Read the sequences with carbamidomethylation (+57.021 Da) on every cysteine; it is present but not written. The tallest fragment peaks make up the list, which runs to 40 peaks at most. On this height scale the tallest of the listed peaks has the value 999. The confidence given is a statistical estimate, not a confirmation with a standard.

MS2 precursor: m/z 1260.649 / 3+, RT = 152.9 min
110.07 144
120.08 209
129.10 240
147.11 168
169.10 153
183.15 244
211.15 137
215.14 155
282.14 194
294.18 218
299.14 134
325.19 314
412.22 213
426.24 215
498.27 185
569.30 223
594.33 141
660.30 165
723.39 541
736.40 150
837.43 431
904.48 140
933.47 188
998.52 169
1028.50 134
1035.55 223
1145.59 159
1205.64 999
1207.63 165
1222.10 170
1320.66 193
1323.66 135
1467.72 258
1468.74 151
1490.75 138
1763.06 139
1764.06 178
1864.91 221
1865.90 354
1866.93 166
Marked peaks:
147.11  y1 +K
294.18  y2 +F
498.27  y4 +GF
723.39  y6 +PQ
837.43  y7 +N
1205.64  y11
1320.66  y12 +D
1467.72  y13 +F
1864.91  y18
1145.59  y22++
998.52  b10
129.10  y1-H2O
1490.75  y29-NH3++
569.30  b6-H2O
169.10  internal-PA
183.15  internal-IP-CO
211.15  internal-IP
215.14  internal-IT
299.14  internal-SPN
325.19  internal-PVQ
412.22  internal-PVQS
426.24  internal-TPVQ
594.33  internal-PAPITN
120.08  F immonium
1865.90  y18 isotope
Top hit: SSIPTTPVQSPNLPAPITNPSGGVFDPSAINPQGFFK
Estimated probability: 0.90
Alternative assignments: none found
Mods: none
Intensity explained: 72%
Cleavages seen: 11 of 36
Protein match: Endonuclease (CAALFM_C500280CA, Q5A4X9)
Residues: 25-61
Measured neutral mass: 3778.925 Da
Order not fixed by the main ion series: S1-S10, P11-A15, P16-N19, P20-V24, P27-I30, P32-Q33, G34-F35

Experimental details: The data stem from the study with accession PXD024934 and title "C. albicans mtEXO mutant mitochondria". Source species: Candida albicans. Experimental condition: material: isolated mitochondria; extract: FASP trypsin digest. Digestion enzyme: trypsin. The fragmentation method was HCD, and the measurements were made on LTQ Orbitrap Elite.